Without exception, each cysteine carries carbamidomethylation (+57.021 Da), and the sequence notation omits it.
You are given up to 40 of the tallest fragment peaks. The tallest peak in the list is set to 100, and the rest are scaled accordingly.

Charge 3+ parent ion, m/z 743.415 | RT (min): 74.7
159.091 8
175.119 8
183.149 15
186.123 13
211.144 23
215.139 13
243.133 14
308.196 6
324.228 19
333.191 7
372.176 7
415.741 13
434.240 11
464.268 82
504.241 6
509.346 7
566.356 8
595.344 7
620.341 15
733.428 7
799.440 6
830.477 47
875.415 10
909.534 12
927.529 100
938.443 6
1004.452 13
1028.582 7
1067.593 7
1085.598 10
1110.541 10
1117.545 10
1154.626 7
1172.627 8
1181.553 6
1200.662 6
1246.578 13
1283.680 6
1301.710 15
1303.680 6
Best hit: GKPLILEGTFSGTPPISVTWK
Chance of being right: 0.99
Modified residues: none; Elemental formula: C105H166N24O29; Matched intensity: 82%; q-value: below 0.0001; From protein: Titin (Ttn, A2ASS6); Species: Mus musculus; Order taken from the database: G1-K2, P3-I5, L6-T9, S17-V18, W20-K21
Annotated peaks:
159.091 8 immonium W
175.119 8 ?
183.149 15 internal-PL-CO
186.123 13 b2
211.144 23 internal-PL
215.139 13 internal-LE-CO
243.133 14 internal-LE
308.196 6 internal-PPI
324.228 19 internal-PLI
333.191 7 y2
372.176 7 ?
415.741 13 y7++
434.240 11 y3
464.268 82 y8++
504.241 6 ?
509.346 7 b5
566.356 8 internal-PLILE
595.344 7 internal-PPISVT
620.341 15 y5
733.428 7 y6
799.440 6 ?
830.477 47 y7
875.415 10 ?
909.534 12 b9
927.529 100 y8
938.443 6 ?
1004.452 13 ?
1028.582 7 y9
1067.593 7 y10-H2O
1085.598 10 y10
1110.541 10 ?
1117.545 10 ?
1154.626 7 y11-H2O
1172.627 8 y11
1181.553 6 ?
1200.662 6 b12
1246.578 13 ?
1283.680 6 ?
1301.710 15 b13
1303.680 6 ?

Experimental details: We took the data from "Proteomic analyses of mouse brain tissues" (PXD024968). Sample from Mus musculus. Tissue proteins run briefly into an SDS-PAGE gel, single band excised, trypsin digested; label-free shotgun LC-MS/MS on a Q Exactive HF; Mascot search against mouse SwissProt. The peptides come from proteins digested with trypsin. Spectra were acquired by HCD fragmentation; the instrument was Q Exactive HF.